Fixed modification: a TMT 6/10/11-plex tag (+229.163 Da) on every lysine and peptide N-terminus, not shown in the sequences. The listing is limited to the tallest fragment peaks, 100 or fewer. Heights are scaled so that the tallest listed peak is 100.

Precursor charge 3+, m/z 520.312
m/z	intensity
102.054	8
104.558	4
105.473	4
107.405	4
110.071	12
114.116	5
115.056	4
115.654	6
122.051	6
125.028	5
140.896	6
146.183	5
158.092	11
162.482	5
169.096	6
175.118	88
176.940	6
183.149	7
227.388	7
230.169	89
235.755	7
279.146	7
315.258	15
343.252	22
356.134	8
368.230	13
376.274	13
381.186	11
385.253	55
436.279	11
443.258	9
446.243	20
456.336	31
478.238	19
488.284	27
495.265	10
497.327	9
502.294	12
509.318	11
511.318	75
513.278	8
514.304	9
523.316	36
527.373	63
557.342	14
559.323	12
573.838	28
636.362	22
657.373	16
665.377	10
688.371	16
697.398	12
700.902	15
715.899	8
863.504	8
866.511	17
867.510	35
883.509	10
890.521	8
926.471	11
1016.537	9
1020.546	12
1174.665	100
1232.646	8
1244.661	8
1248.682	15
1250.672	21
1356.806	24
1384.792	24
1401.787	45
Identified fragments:
175.118	y1
385.253	y3
436.279	y5(2+)
557.342	y7(2+)
446.243	b2
559.323	b3
688.371	b4
523.316	b5(2+)
1174.665	b6
636.362	b7(2+)
1384.792	b8
158.092	y1-NH3
368.230	y3-NH3
1356.806	a8
102.054	E immonium
230.169	whole tag
Assignment: SELEKEPLR (near certain)
Formula: C63[13C]8H121N15[15N]2O21
Bond coverage: 7 of 8
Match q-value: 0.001
From protein: Pleckstrin homology domain containing A1 (PLEKHA1, A0A8C0P4D8)
Taxon: Canis lupus
Order taken from the database: S1-E2

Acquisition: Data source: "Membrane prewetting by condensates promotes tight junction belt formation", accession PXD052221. Source organism: Canis lupus familiaris. Experimental condition: strain: MDCK-II. The sample was digested using trypsin. Acquisition was done on Orbitrap Fusion Lumos.